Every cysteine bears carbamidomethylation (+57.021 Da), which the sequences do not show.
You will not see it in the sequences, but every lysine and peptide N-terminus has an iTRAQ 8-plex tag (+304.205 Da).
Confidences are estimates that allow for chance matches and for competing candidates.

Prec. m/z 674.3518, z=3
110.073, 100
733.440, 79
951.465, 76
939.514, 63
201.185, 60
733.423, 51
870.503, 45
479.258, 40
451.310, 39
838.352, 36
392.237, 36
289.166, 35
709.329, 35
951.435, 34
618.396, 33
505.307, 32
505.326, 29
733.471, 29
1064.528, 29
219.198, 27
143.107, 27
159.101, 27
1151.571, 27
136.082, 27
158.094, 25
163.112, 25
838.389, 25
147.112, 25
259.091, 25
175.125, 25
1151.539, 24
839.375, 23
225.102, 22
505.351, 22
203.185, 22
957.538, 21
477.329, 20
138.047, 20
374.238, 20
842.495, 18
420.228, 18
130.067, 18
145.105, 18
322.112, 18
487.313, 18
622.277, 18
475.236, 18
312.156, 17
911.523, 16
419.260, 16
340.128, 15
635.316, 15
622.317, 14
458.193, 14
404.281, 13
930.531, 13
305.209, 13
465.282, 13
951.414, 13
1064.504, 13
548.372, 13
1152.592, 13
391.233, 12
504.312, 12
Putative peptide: SLIDHSIIESFGEGGR (confidence 99%)
Precursor mass error: -9.7 ppm | Cleavages seen: 9 of 15 | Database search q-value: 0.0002 | Neutral mass: 2020.034 Da | Residues the ladder does not order: I3-D4, S10-E13, G14-R16
Assignments:
110.073, 100 (imm(H))
733.440, 79 (b4)
951.465, 76 (y9)
939.514, 63 (b6-H2O)
201.185, 60 (none)
733.423, 51 (none)
870.503, 45 (b5)
479.258, 40 (none)
451.310, 39 (none)
838.352, 36 (y8)
392.237, 36 (b1)
289.166, 35 (y3)
709.329, 35 (y7)
951.435, 34 (none)
618.396, 33 (none)
505.307, 32 (none)
505.326, 29 (b2)
733.471, 29 (none)
1064.528, 29 (y10)
219.198, 27 (none)
143.107, 27 (none)
159.101, 27 (none)
1151.571, 27 (y11)
136.082, 27 (none)
158.094, 25 (y1-NH3)
163.112, 25 (none)
838.389, 25 (none)
147.112, 25 (none)
259.091, 25 (none)
175.125, 25 (none)
1151.539, 24 (none)
839.375, 23 (none)
225.102, 22 (none)
505.351, 22 (none)
203.185, 22 (none)
957.538, 21 (b6)
477.329, 20 (a2)
138.047, 20 (none)
374.238, 20 (none)
842.495, 18 (none)
420.228, 18 (none)
130.067, 18 (none)
145.105, 18 (none)
322.112, 18 (int. DHS-H2O)
487.313, 18 (b2-H2O)
622.277, 18 (none)
475.236, 18 (none)
312.156, 17 (none)
911.523, 16 (none)
419.260, 16 (none)
340.128, 15 (int. DHS)
635.316, 15 (none)
622.317, 14 (none)
458.193, 14 (y5-NH3)
404.281, 13 (none)
930.531, 13 (none)
305.209, 13 (none)
465.282, 13 (none)
951.414, 13 (none)
1064.504, 13 (none)
548.372, 13 (none)
1152.592, 13 (none)
391.233, 12 (none)
504.312, 12 (none)

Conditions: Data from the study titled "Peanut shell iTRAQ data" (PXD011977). Source organism: Arachis hypogaea. iTRAQ-labelled peptides pooled, fractionated by high-pH (pH 9.8) reversed-phase HPLC on a Prominence system, fractions analysed on a TripleTOF 5600. Sample details: run type: fraction series; material: shell; extract: high-pH reversed-phase peptide fraction; itraq channels: mixed treatment conditions. Proteins were digested with trypsin. MS instrument: TripleTOF 5600.